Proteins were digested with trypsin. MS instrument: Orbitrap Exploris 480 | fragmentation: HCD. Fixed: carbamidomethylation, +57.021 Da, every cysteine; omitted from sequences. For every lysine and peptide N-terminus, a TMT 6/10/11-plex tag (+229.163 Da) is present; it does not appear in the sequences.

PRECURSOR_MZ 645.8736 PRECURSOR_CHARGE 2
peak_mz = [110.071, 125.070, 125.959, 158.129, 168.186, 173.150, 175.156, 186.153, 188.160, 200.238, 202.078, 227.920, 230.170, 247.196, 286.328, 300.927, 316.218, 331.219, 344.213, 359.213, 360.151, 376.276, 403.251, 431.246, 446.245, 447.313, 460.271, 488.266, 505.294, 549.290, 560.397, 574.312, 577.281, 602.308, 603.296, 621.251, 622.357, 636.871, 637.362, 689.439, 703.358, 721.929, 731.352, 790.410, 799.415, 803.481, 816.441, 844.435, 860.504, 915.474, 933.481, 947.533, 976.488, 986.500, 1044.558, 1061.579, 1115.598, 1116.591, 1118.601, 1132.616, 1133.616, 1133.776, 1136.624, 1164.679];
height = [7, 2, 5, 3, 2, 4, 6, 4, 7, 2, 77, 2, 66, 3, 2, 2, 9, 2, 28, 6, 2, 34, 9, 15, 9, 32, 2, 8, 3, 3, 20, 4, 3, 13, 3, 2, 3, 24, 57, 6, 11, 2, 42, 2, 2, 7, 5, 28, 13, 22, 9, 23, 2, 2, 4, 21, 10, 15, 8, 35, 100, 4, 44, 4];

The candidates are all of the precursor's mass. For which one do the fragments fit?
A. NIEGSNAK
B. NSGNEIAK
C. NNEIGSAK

Answer: B, NSGNEIAK. How many b and y ions does each candidate match? 6 for A, 14 for B and 6 for C.

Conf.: high, 99%
Assigned peaks: y1 376.276 | y2 447.313 | y3 560.397 | y4 689.439 | y5 803.481 | y6 860.504 | y7 947.533 | b1 344.213 | b2 431.246 | b3 488.266 | b4 602.308 | b5 731.352 | b6 844.435 | b7 915.474 | a1 316.218 | a2 403.251 | a3 460.271 | a4 574.312 | a5 703.358 | a6 816.441 | prec-H2O^2 636.871 | prec-NH3^2 637.362 | cleaved tag 230.170